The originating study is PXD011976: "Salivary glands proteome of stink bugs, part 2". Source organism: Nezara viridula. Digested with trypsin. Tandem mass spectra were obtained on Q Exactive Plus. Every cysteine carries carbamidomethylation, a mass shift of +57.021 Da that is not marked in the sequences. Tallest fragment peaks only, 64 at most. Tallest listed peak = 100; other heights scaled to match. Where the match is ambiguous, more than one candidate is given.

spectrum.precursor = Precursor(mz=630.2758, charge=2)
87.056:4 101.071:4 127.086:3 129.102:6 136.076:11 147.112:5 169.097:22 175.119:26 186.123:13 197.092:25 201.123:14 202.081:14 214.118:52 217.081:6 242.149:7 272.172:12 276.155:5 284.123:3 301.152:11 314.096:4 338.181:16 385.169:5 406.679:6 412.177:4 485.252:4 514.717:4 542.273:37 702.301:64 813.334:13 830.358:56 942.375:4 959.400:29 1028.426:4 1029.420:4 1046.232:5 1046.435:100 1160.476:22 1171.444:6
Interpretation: VNSEQCGFYR
Certainty: secure
Could also be: n/a
Formula: C53H78N16O18S; Error: -2.4 ppm; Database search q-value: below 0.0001; Measured neutral mass: 1258.537 Da
Marked peaks:
87.056:4(N immonium) 101.071:4(Q immonium) 127.086:3(n/a) 129.102:6(n/a) 136.076:11(Y immonium) 147.112:5(n/a) 169.097:22(n/a) 175.119:26(y1) 186.123:13(a2) 197.092:25(b2-NH3) 201.123:14(n/a) 202.081:14(int. NS) 214.118:52(b2) 217.081:6(int. SE) 242.149:7(n/a) 272.172:12(n/a) 276.155:5(n/a) 284.123:3(b3-NH3) 301.152:11(b3) 314.096:4(n/a) 338.181:16(y2) 385.169:5(n/a) 406.679:6(n/a) 412.177:4(n/a) 485.252:4(y3) 514.717:4(y8-H2O²⁺) 542.273:37(y4) 702.301:64(y5) 813.334:13(y6-NH3) 830.358:56(y6) 942.375:4(y7-NH3) 959.400:29(y7) 1028.426:4(y8-H2O) 1029.420:4(y8-H2O 13C) 1046.232:5(n/a) 1046.435:100(y8) 1160.476:22(y9) 1171.444:6(n/a)